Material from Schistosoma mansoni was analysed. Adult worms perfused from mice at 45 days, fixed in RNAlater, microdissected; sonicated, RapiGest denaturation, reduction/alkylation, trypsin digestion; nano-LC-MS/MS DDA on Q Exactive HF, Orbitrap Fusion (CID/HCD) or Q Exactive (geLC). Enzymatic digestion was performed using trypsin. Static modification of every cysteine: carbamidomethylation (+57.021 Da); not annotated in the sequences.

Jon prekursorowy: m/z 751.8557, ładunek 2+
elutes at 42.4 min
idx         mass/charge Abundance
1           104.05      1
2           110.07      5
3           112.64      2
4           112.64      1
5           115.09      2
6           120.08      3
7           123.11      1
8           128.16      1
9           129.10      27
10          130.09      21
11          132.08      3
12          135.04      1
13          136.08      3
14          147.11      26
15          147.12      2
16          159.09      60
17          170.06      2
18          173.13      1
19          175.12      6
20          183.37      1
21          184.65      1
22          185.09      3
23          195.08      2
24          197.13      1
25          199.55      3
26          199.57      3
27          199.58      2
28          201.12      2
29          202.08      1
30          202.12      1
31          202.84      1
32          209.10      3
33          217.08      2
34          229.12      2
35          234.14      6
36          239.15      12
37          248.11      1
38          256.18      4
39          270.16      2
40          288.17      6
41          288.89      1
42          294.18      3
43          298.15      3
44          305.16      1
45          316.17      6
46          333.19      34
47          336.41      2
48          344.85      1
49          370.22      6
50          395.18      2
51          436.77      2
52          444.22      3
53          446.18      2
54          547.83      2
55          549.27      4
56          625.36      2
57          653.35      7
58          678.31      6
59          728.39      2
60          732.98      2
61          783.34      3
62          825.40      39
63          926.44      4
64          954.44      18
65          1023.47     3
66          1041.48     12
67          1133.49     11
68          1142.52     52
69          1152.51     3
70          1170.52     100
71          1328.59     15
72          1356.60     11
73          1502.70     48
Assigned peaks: y(1) +K = 147.11; y(2) +W = 333.19; y(4) +SE = 549.27; y(5) +E = 678.31; y(9) = 1133.49; b(2) +VR = 256.18; b(3) +N = 370.22; b(5) +PW = 653.35; b(7) +GD = 825.40; b(8) +E = 954.44; b(9) +S = 1041.48; b(10) +E = 1170.52; b(11) +W = 1356.60; y(1)-H2O = 129.10; y(1)-NH3 = 130.09; y(2)-NH3 = 316.17; y(3)-H2O = 444.22; b(2)-NH3 = 239.15; b(9)-H2O = 1023.47; b(10)-H2O = 1152.51; a(5) = 625.36; a(8) = 926.44; a(10) = 1142.52; a(11) = 1328.59; p = 1502.70; internal-ES = 217.08; imm. W = 159.09
Match: VRNPWGDESEWK
Confidence: high
Chemical formula: C67H95N19O21
Theoretical neutral mass: 1501.6950 Da
Error: +1.2 ppm
Explained intensity: 84%
Precursor neutral mass: 1501.697 Da